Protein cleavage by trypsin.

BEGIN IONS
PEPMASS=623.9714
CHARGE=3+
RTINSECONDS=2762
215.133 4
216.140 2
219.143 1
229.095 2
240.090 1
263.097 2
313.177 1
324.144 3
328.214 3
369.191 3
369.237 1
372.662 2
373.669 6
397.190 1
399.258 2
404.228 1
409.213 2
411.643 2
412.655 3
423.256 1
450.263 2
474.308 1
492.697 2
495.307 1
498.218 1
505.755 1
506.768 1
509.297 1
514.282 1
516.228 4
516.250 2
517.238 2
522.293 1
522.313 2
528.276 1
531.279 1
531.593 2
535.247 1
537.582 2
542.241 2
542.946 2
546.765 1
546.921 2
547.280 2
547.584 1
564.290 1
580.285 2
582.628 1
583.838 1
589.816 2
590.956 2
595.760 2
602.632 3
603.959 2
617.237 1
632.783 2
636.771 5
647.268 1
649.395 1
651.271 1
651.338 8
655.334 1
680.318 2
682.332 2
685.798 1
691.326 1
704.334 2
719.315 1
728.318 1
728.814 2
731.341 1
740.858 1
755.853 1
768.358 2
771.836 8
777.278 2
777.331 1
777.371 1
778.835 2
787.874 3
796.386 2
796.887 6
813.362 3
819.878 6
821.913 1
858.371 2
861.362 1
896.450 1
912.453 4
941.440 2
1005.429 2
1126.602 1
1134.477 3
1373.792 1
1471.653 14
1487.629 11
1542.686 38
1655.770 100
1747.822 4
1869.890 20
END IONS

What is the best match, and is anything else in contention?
{"TIIASLHEFNPMM[+15.9949]GHR": "85%", "TIIASLHEFNPM[+15.9949]MGHR": "15%"}
The site of the modification is ambiguous.

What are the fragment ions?
y3+ 369.19, y4+ 516.23, y5+ 647.27, y5++ 324.14, y6++ 372.66, y7+ 858.37, y8+ 1005.43, y9+ 1134.48, y12+ 1471.65, y13+ 1542.69, y13++ 771.84, y14+ 1655.77, b4+ 399.26, b9++ 506.77, b10+ 1126.60, y4-H2O+ 498.22, y8-CH4SO+ 941.44, y14-NH3++ 819.88, p+ 1869.89